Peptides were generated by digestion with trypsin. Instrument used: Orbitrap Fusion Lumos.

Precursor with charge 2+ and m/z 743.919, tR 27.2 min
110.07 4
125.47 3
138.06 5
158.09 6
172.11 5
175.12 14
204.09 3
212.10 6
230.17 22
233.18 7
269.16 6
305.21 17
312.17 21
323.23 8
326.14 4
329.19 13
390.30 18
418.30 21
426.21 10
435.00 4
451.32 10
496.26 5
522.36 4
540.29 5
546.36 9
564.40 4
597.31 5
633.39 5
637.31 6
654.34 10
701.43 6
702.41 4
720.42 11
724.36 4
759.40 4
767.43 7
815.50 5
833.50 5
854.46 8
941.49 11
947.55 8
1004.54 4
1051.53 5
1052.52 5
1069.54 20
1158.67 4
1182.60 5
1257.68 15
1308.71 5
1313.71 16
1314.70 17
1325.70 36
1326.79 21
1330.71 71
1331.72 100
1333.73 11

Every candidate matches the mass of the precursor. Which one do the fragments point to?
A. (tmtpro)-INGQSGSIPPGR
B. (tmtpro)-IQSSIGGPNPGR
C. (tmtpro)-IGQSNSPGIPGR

It is B, (tmtpro)-IQSSIGGPNPGR.

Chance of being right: 99%
Fragment assignments:
175.12	y1 +R
329.19	y3 +PG
540.29	y5 +PN
597.31	y6 +G
654.34	y7 +G
767.43	y8 +I
854.46	y9 +S
941.49	y10 +S
1069.54	y11 +Q
418.30	b1 +(tmtpro)-I
546.36	b2 +Q
633.39	b3 +S
720.42	b4 +S
833.50	b5 +I
947.55	b7 +GG
1158.67	b9 +PN
158.09	y1-17
312.17	y3-17
426.21	y4-17
637.31	y7-17
1051.53	y11-18
1052.52	y11-17
702.41	b4-18
815.50	b5-18
390.30	a1
212.10	GGP internal
305.21	tag ion